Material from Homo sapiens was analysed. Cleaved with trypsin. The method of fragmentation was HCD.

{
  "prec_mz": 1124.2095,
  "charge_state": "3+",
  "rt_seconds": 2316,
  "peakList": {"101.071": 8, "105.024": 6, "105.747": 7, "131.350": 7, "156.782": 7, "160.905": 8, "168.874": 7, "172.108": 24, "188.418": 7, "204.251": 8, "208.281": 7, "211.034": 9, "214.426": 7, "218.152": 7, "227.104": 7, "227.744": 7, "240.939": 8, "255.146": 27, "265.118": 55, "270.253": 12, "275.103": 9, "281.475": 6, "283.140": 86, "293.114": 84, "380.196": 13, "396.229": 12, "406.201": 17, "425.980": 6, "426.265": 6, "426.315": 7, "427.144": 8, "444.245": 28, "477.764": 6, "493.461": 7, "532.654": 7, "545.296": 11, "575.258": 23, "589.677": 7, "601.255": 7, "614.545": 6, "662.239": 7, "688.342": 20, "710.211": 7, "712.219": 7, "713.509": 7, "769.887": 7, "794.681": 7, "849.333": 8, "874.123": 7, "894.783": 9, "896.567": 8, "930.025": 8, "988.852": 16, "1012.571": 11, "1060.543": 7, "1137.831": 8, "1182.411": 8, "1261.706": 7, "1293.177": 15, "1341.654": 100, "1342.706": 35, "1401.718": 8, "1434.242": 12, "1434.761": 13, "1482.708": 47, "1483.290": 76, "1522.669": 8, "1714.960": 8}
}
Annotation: {"y2": 218.15, "y4": 444.25, "y5": 545.30, "y26 2+": 1341.65, "y29 2+": 1482.71, "b2": 293.11, "b3": 406.20, "b6": 688.34, "b2-H2O": 275.10, "a2": 265.12, "int(PGQ)": 283.14, "int(PGQP)": 380.20, "int(IPGQ)": 396.23, "immonium Q": 101.07}
Sequence: EYIPGQPPLSQSSDSSPTRNSEPAGLETPEAK via the M+1 peak
Probability: 0.60
Could also be: something unlisted - 0.40
Precursor neutral mass: 3369.607 Da (M+1 peak)